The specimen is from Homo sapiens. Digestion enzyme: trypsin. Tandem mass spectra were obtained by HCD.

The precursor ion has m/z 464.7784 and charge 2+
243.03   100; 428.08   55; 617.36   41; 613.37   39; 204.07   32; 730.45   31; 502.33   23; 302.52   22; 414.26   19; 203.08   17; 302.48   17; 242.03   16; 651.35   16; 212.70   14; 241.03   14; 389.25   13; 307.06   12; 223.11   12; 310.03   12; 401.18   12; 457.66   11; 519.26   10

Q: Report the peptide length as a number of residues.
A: Peptide length = 8 residues.

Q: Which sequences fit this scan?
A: TPLDILTR (prob. 0.99)

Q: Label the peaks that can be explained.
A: {"389.25": "y3", "414.26": "y7^2", "502.33": "y4", "617.36": "y5", "730.45": "y6"}

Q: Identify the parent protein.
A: Doublesex- and mab-3-related transcription factor A2 (DMRTA2, Q96SC8), residues 315 to 322.